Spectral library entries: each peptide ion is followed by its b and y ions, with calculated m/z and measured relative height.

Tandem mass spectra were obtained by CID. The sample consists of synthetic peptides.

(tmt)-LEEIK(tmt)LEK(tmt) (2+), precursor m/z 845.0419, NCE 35
[343.254, 270](b1) [376.276, 999](y1) [472.297, 240](b2) [488.334, 70](y4^2) [505.318, 330](y2)
[536.344, 110](b5^2) [544.876, 300](y5^2) [592.886, 90](b6^2) [601.339, 549](b3) [609.397, 370](y6^2)
[618.402, 500](y3) [657.408, 500](b7^2) [673.918, 360](y7^2) [714.424, 390](b4) [975.660, 490](y4)
[1071.681, 460](b5) [1088.744, 380](y5) [1184.766, 310](b6) [1217.787, 360](y6) [1313.808, 689](b7)
[1346.830, 340](y7)

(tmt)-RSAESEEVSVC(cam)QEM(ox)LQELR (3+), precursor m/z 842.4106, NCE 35
[288.203, 200](y2) [337.195, 100](b4^2) [417.246, 200](y3) [445.232, 200](b6^2) [509.754, 649](b7^2)
[545.304, 400](y4) [559.288, 699](b8^2) [602.804, 999](b9^2) [611.781, 250](y9^2) [652.338, 549](b10^2)
[658.388, 250](y5) [661.316, 50](y10^2) [673.383, 100](b4) [704.832, 50](y11^2) [732.354, 500](b11^2)
[754.366, 100](y12^2) [760.415, 100](b5) [796.383, 649](b12^2) [805.424, 350](y6) [860.904, 549](b13^2)
[889.458, 100](b6) [926.924, 100](y15^2) [934.466, 649](y7) [990.964, 300](b15^2) [1018.500, 250](b7)
[1054.993, 450](b16^2) [1062.525, 300](y8) [1070.480, 100](y18^2) [1117.569, 250](b8) [1119.514, 649](b17^2)
[1176.057, 150](b18^2) [1204.601, 150](b9) [1222.555, 549](y9) [1303.669, 200](b10) [1321.624, 100](y10)
[1408.656, 150](y11)

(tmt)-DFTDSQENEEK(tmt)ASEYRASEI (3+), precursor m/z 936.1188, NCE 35
[345.197, 90](b1) [492.266, 40](b2) [575.315, 30](y5) [593.313, 40](b3) [691.878, 130](y10^2)
[708.340, 679](b4) [738.378, 410](y6) [756.399, 160](y11^2) [795.372, 50](b5) [820.920, 100](y12^2)
[867.421, 50](y7) [877.942, 220](y13^2) [891.433, 160](b11^2) [923.431, 30](b6) [954.453, 90](y8)
[970.468, 40](b13^2) [1006.492, 30](y15^2) [1025.490, 200](y9) [1034.989, 539](b14^2) [1050.008, 999](y16^2)
[1052.473, 150](b7) [1107.522, 130](y17^2) [1116.521, 60](b15^2) [1158.045, 100](y18^2) [1166.516, 60](b8)
[1231.580, 250](y19^2) [1295.559, 50](b9) [1382.748, 30](y10) [1424.601, 80](b10) [1511.790, 10](y11)

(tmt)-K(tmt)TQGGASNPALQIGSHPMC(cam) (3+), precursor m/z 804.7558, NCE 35
[294.218, 20](b1^2) [310.089, 40](y2) [344.631, 20](y6^2) [407.142, 350](y3) [408.771, 30](b3^2)
[437.282, 10](b4^2) [465.202, 60](y8^2) [501.311, 120](b6^2) [544.201, 40](y4) [544.827, 100](b7^2)
[557.263, 20](y10^2) [587.428, 110](b1) [601.848, 889](b8^2) [605.789, 50](y11^2) [631.233, 50](y5)
[650.375, 440](b9^2) [685.893, 999](b10^2) [688.254, 240](y6) [706.326, 80](y13^2) [741.845, 60](y14^2)
[742.435, 639](b11^2) [770.356, 60](y15^2) [806.465, 280](b12^2) [816.534, 40](b3) [862.896, 480](y17^2)
[873.556, 30](b4) [891.517, 410](b14^2) [913.420, 70](y18^2) [929.397, 60](y8) [930.577, 50](b5)
[935.033, 490](b15^2) [1001.614, 80](b6) [1003.563, 480](b16^2) [1042.481, 120](y9) [1052.089, 10](b17^2)
[1088.646, 80](b7) [1113.518, 50](y10) [1117.609, 30](b18^2) [1202.689, 220](b8) [1210.571, 170](y11)
[1324.614, 20](y12) [1370.779, 30](b10) [1411.646, 20](y13) [1483.863, 50](b11) [1596.726, 10](y16)

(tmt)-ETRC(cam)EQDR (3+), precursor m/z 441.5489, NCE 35
[175.119, 190](y1) [290.146, 20](y2) [308.684, 80](b3^2) [354.142, 20](y5^2) [359.213, 230](b1)
[388.700, 50](b4^2) [418.204, 90](y3) [432.193, 100](y6^2) [453.221, 90](b5^2) [460.260, 30](b2)
[482.717, 529](y7^2) [517.250, 70](b6^2) [547.247, 50](y4) [574.764, 999](b7^2) [707.278, 40](y5)

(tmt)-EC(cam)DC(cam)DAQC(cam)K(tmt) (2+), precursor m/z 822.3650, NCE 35
[359.213, 60](b1) [376.276, 80](y1) [519.243, 50](b2) [536.306, 130](y2) [563.247, 20](y7^2)
[634.270, 929](b3) [664.365, 170](y3) [735.402, 879](y4) [794.301, 100](b4) [909.328, 999](b5)
[980.365, 130](b6) [1010.460, 689](y6) [1108.424, 100](b7) [1125.487, 60](y7) [1268.454, 120](b8)
[1285.517, 310](y8)